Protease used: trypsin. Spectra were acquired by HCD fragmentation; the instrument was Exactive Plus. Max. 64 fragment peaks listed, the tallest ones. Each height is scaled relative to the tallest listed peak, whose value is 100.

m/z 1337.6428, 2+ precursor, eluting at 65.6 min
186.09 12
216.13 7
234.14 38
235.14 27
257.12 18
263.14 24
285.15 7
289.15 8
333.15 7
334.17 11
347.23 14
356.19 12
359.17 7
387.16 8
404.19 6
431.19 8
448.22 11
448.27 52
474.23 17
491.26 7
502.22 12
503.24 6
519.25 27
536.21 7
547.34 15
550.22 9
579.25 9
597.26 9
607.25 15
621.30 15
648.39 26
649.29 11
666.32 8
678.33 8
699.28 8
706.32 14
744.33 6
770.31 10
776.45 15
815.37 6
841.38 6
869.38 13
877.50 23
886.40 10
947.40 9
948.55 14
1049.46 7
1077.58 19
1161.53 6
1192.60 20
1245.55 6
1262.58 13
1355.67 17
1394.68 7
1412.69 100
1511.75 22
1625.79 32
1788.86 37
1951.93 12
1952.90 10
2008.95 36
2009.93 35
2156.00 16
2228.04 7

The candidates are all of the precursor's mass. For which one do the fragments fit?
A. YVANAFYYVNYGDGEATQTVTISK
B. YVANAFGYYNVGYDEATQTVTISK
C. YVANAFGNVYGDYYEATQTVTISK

B (YVANAFGYYNVGYDEATQTVTISK). In terms of matched b and y ions, the counts are 16 for A, 26 for B and 17 for C.

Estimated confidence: 99%
Peaks accounted for: {"186.09": "int(AN)", "216.13": "y2-H2O", "234.14": "y2", "235.14": "a2", "257.12": "int(ANA)", "263.14": "b2", "285.15": "int(VAN)", "333.15": "int(NAF)", "334.17": "b3", "347.23": "y3", "356.19": "int(VANA)", "404.19": "int(ANAF)", "431.19": "b4-NH3", "448.22": "b4", "448.27": "y4", "491.26": "a5", "502.22": "b5-NH3", "519.25": "b5", "547.34": "y5", "648.39": "y6", "649.29": "b6-NH3", "666.32": "b6", "678.33": "y12(2+)", "706.32": "b7-NH3", "776.45": "y7", "869.38": "b8-NH3", "877.50": "y8", "886.40": "b8", "1049.46": "b9", "1077.58": "y10", "1192.60": "y11", "1245.55": "b11-NH3", "1262.58": "b11", "1355.67": "y12", "1394.68": "y13-H2O", "1412.69": "y13", "1511.75": "y14", "1625.79": "y15", "1788.86": "y16", "1951.93": "y17", "2008.95": "y18", "2156.00": "y19"}